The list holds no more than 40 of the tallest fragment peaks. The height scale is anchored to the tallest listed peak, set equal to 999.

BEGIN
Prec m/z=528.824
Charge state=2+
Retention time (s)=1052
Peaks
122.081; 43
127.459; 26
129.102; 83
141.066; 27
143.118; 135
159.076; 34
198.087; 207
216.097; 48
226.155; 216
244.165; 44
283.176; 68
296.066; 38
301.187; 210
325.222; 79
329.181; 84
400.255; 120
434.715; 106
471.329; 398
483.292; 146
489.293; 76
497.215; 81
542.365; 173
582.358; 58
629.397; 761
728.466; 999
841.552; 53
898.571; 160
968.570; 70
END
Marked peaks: 129.102: y1-H2O | 141.066: b2-H2O | 159.076: b2 | 198.087: b3-H2O | 216.097: b3 | 226.155: internal PK | 301.187: a4 | 325.222: internal PKV | 329.181: b4 | 471.329: y4 | 542.365: y5 | 629.397: y6 | 728.466: y7 | 841.552: y8 | 898.571: y9
Candidate: GTGIVSAPKVK
Reliability: very strong, 99%
Molecular formula: C47H85N13O14; Calculated monoisotopic mass: 1055.6339 Da; Share of listed intensity explained: 78%; Cleavages seen: 6 of 10; Protein: Small ribosomal subunit protein uS5 (SS50377_16157, V6LHQ5); Position in protein: 163-173; Species: Spironucleus salmonicida; Measured neutral mass: 1055.633 Da; Order taken from the database: G1-T2, P8-K11

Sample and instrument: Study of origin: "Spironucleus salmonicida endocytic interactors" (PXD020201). Sample source (organism): Spironucleus salmonicida. The peptides come from proteins digested with trypsin. The spectra were recorded on Orbitrap Fusion Lumos.